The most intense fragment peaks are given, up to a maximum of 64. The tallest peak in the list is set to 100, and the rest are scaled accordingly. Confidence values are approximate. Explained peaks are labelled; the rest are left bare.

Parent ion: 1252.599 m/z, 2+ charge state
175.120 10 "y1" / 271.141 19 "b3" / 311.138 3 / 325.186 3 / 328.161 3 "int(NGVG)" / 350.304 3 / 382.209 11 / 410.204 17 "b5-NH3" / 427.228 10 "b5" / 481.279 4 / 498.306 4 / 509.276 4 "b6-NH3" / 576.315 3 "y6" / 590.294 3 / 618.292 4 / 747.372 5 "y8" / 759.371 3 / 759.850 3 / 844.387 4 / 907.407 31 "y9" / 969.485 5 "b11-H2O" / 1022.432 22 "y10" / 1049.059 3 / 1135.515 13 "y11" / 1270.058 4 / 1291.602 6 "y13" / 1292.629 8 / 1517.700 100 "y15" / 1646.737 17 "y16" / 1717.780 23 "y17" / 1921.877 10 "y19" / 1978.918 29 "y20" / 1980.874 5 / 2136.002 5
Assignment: VNGVGVGGFAEPEGVIDC[+57.0215]GNSGTGVR
Estimated confidence: 98%
PTMs: carbamidomethylation on C18
Molecular formula: C104H166N32O38S
Monoisotopic mass: 2503.1762 Da
Bonds covered: 14 of 25
Organism: Paracoccus denitrificans
Stretches of unproven order: V1-G3, V4-G5, G8-F9, P12-E13, G14-V15, G19-N20, S21-V25

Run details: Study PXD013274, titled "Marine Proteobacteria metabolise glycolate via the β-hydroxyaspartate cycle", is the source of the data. Organism(s): Paracoccus denitrificans PD1222. Conditions of this sample: strain: PD1222; material: cells; time: mid-exponential phase; extract: SDS lysate, tryptic peptides (SP3). The enzyme used for digestion was trypsin. Instrument = Q Exactive.